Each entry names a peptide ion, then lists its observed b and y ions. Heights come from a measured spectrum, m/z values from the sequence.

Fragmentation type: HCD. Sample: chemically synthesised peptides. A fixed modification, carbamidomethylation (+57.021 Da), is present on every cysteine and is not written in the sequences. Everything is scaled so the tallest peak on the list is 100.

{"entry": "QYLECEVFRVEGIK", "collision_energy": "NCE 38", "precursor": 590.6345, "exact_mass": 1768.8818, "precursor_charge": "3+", "ms2": [[147.1128, 100.0, "y1"], [260.1969, 14.0, "y2"], [292.1292, 9.0, "b2"], [317.2183, 30.0, "y3"], [351.2189, 2.0, "y6++"], [405.2133, 3.0, "b3"], [424.7531, 7.0, "y7++"], [446.2609, 8.0, "y4"], [474.2873, 8.0, "y8++"], [538.8086, 12.0, "y9++"], [545.3293, 8.0, "y5"], [618.8239, 48.0, "y10++"], [683.3452, 32.0, "y11++"], [701.4304, 15.0, "y6"], [739.8872, 22.0, "y12++"], [848.4988, 39.0, "y7"], [922.3975, 10.0, "b7"], [947.5673, 28.0, "y8"], [1076.6099, 20.0, "y9"], [1236.6405, 18.0, "y10"], [1365.6831, 6.0, "y11"]]}

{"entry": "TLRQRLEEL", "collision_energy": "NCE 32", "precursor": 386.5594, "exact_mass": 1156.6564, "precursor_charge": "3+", "ms2": [[132.1019, 51.0, "y1"], [215.1390, 9.0, "b2"], [328.2036, 40.0, "b5++"], [371.2401, 7.0, "b3"], [384.7456, 18.0, "b6++"], [449.2669, 100.0, "b7++"], [472.2696, 4.0, "y7++"], [499.2987, 5.0, "b4"], [513.7881, 42.0, "b8++"], [528.8116, 3.0, "y8++"]]}

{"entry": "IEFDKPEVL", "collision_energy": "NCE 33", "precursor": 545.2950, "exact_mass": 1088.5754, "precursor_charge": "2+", "ms2": [[132.1019, 33.0, "y1"], [231.1703, 13.0, "y2"], [243.1339, 100.0, "b2"], [390.2024, 4.0, "b3"], [457.2657, 74.0, "y4"], [505.2293, 3.0, "b4"], [585.3607, 21.0, "y5"], [700.3876, 17.0, "y6"], [847.4560, 97.0, "y7"], [859.4196, 17.0, "b7"], [958.4880, 27.0, "b8"], [976.4986, 38.0, "y8"]]}

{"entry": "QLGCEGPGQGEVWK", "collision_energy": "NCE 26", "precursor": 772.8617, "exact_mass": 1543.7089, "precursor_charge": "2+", "ms2": [[147.1128, 22.0, "y1"], [242.1499, 30.0, "b2"], [299.1714, 28.0, "b3"], [333.1921, 52.0, "y2"], [432.2605, 20.0, "y3"], [450.7323, 5.0, "y8++"], [459.2020, 5.0, "b4"], [479.2431, 3.0, "y9++"], [543.7643, 4.0, "y10++"], [561.3031, 6.0, "y4"], [588.2446, 10.0, "b5"], [618.3246, 43.0, "y5"], [623.7797, 9.0, "y11++"], [645.2661, 6.0, "b6"], [652.2904, 13.0, "y12++"], [708.8325, 8.0, "y13++"], [746.3832, 8.0, "y6"], [799.3403, 5.0, "b8"], [803.4046, 8.0, "y7"], [900.4574, 65.0, "y8"], [927.3989, 4.0, "b9"], [957.4789, 100.0, "y9"], [1086.5215, 33.0, "y10"], [1113.4629, 4.0, "b11"], [1212.5314, 8.0, "b12"], [1246.5521, 10.0, "y11"], [1303.5736, 51.0, "y12"], [1398.6107, 3.0, "b13"], [1416.6576, 1.0, "y13"]]}

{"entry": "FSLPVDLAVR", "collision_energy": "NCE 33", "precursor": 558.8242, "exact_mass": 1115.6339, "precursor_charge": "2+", "ms2": [[175.1190, 5.0, "y1"], [235.1077, 20.0, "b2"], [274.1874, 1.0, "y2"], [345.2245, 4.0, "y3"], [385.2320, 67.0, "y7++"], [441.7740, 9.0, "y8++"], [458.3085, 17.0, "y4"], [573.3355, 24.0, "y5"], [672.4039, 13.0, "y6"], [769.4567, 100.0, "y7"], [882.5407, 7.0, "y8"], [969.5728, 5.0, "y9"]]}

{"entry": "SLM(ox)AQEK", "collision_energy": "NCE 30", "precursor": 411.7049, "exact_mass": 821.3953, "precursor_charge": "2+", "ms2": [[147.1128, 17.0, "y1"], [201.1234, 28.0, "b2"], [276.1554, 12.0, "y2"], [311.6469, 4.0, "y5++"], [348.1588, 4.0, "b3"], [368.1889, 12.0, "y6++"], [404.2140, 8.0, "y3"], [475.2511, 42.0, "y4"], [622.2865, 100.0, "y5"], [735.3705, 3.0, "y6"]]}

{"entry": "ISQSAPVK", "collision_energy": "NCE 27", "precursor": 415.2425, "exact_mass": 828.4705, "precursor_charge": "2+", "ms2": [[147.1128, 6.0, "y1"], [201.1234, 18.0, "b2"], [246.1812, 1.0, "y2"], [315.1845, 3.0, "y6++"], [343.2340, 27.0, "y3"], [358.7005, 5.0, "y7++"], [414.2711, 7.0, "y4"], [501.3031, 28.0, "y5"], [629.3617, 33.0, "y6"], [716.3937, 100.0, "y7"]]}

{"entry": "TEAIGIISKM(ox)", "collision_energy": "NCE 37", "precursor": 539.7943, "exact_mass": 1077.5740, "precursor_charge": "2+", "ms2": [[166.0532, 11.0, "y1"], [231.0975, 100.0, "b2"], [294.1482, 23.0, "y2"], [302.1347, 60.0, "b3"], [381.1802, 41.0, "y3"], [472.2402, 3.0, "b5"], [494.2643, 20.0, "y4"], [607.3484, 4.0, "y5"], [664.3698, 22.0, "y6"], [777.4539, 4.0, "y7"], [848.4910, 6.0, "y8"]]}

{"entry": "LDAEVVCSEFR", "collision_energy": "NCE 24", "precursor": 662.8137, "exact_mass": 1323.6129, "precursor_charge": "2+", "ms2": [[175.1190, 4.0, "y1"], [229.1183, 28.0, "b2"], [300.1554, 27.0, "b3"], [322.1874, 8.0, "y2"], [429.1980, 30.0, "b4"], [448.7184, 3.0, "y7++"], [451.2299, 4.0, "y3"], [513.2397, 2.0, "y8++"], [528.2664, 28.0, "b5"], [538.2620, 17.0, "y4"], [548.7582, 10.0, "y9++"], [627.3348, 10.0, "b6"], [698.2927, 64.0, "y5"], [787.3655, 3.0, "b7"], [797.3610, 100.0, "y6"], [896.4294, 52.0, "y7"], [1025.4720, 19.0, "y8"], [1096.5092, 21.0, "y9"], [1211.5361, 8.0, "y10"]]}

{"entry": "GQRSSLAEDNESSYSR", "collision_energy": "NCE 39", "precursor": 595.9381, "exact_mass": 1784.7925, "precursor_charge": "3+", "ms2": [[175.1190, 20.0, "y1"], [186.0873, 3.0, "b2"], [262.1510, 21.0, "y2"], [342.1884, 9.0, "b3"], [425.2143, 21.0, "y3"], [429.2205, 5.0, "b4"], [512.2463, 48.0, "y4"], [516.2525, 22.0, "b5"], [594.2680, 2.0, "b11++"], [599.2784, 100.0, "y5"], [629.3365, 44.0, "b6"], [700.3737, 46.0, "b7"], [728.3210, 24.0, "y6"], [806.3477, 1.0, "b15++"], [829.4163, 18.0, "b8"], [842.3639, 22.0, "y7"], [944.4432, 27.0, "b9"], [957.3908, 15.0, "y8"], [1058.4861, 6.0, "b10"], [1086.4335, 7.0, "y9"], [1157.4706, 1.0, "y10"]]}

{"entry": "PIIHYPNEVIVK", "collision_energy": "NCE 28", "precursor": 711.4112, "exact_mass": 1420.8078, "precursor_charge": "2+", "ms2": [[147.1128, 44.4, "y1"], [211.1441, 88.9, "b2"], [246.1812, 50.0, "y2"], [324.2282, 33.3, "b3"], [359.2653, 16.7, "y3"], [458.3337, 11.1, "y4"], [461.2871, 44.4, "b4"], [482.7480, 27.8, "b8++"], [532.2822, 38.9, "b9++"], [549.8007, 66.7, "y9++"], [588.8242, 11.1, "b10++"], [606.3428, 72.2, "y10++"], [624.3504, 66.7, "b5"], [662.8848, 11.1, "y11++"], [798.4720, 100.0, "y7"], [961.5353, 77.8, "y8"], [964.4887, 22.2, "b8"], [1063.5571, 38.9, "b9"], [1098.5942, 55.6, "y9"], [1176.6411, 33.3, "b10"], [1211.6783, 16.7, "y10"], [1275.7096, 11.1, "b11"]]}

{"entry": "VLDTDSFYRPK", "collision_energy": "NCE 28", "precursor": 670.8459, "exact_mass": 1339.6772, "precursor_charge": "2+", "ms2": [[147.1128, 2.0, "y1"], [213.1598, 61.0, "b2"], [244.1656, 26.0, "y2"], [328.1867, 32.0, "b3"], [399.2189, 3.0, "y6++"], [400.2667, 17.0, "y3"], [429.2344, 8.0, "b4"], [456.7323, 3.0, "y7++"], [507.2562, 28.0, "y8++"], [544.2613, 9.0, "b5"], [549.2667, 2.0, "b9++"], [563.3300, 25.0, "y4"], [564.7697, 57.0, "y9++"], [621.3117, 66.0, "y10++"], [631.2933, 3.0, "b6"], [710.3984, 19.0, "y5"], [778.3618, 1.0, "b7"], [797.4304, 42.0, "y6"], [912.4574, 31.0, "y7"], [1013.5051, 33.0, "y8"], [1097.5262, 13.0, "b9"], [1128.5320, 100.0, "y9"], [1241.6161, 11.0, "y10"]]}

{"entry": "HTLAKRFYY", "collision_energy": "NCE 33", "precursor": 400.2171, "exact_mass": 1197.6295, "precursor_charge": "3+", "ms2": [[182.0812, 100.0, "y1"], [239.1139, 77.0, "b2"], [345.1445, 9.0, "y2"], [352.1979, 19.0, "b3"], [354.2192, 24.0, "b6++"], [423.2350, 10.0, "b4"], [424.2267, 12.0, "y6++"], [427.7534, 17.0, "b7++"], [480.7687, 9.0, "y7++"], [509.2851, 34.0, "b8++"], [531.2925, 12.0, "y8++"], [551.3300, 5.0, "b5"], [648.3140, 32.0, "y4"], [707.4311, 3.0, "b6"], [776.4090, 29.0, "y5"], [847.4461, 47.0, "y6"], [854.4995, 5.0, "b7"]]}

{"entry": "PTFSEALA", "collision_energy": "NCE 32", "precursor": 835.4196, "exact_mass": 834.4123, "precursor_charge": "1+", "ms2": [[199.1077, 47.0, "b2"], [346.1761, 31.0, "b3"], [433.2082, 42.0, "b4"], [562.2507, 54.0, "b5"], [633.2878, 100.0, "b6"], [746.3719, 20.0, "b7"]]}